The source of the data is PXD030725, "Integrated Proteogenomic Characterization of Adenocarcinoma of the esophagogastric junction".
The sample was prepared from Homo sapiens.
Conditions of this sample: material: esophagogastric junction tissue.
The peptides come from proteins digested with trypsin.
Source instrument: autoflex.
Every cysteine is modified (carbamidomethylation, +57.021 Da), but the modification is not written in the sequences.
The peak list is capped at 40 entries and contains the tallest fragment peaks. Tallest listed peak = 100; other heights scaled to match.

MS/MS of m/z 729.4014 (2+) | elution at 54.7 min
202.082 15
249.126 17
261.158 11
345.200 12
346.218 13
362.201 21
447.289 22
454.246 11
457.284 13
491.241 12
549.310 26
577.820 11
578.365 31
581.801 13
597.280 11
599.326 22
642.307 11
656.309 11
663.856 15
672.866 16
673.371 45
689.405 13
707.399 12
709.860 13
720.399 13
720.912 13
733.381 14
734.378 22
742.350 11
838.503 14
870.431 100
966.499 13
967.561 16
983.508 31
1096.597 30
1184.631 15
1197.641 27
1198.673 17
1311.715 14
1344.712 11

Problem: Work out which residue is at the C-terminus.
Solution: Lysine, written K.

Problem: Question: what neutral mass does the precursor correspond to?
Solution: 1456.788 Da, i.e. (m/z − 1.00728) × 2.

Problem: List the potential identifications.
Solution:
1) LFTILHLEESQK (prob. 99%)

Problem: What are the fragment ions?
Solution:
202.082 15 unassigned
249.126 17 unassigned
261.158 11 b2
345.200 12 unassigned
346.218 13 unassigned
362.201 21 b3
447.289 22 unassigned
454.246 11 unassigned
457.284 13 b4-18
491.241 12 y4
549.310 26 unassigned
577.820 11 unassigned
578.365 31 unassigned
581.801 13 unassigned
597.280 11 unassigned
599.326 22 y10^2+
642.307 11 unassigned
656.309 11 unassigned
663.856 15 y11-18^2+
672.866 16 y11^2+
673.371 45 unassigned
689.405 13 unassigned
707.399 12 unassigned
709.860 13 unassigned
720.399 13 p-18^2+
720.912 13 unassigned
733.381 14 y6
734.378 22 unassigned
742.350 11 unassigned
838.503 14 b7
870.431 100 y7
966.499 13 y8-17
967.561 16 b8
983.508 31 y8
1096.597 30 b9
1184.631 15 unassigned
1197.641 27 y10
1198.673 17 unassigned
1311.715 14 b11
1344.712 11 y11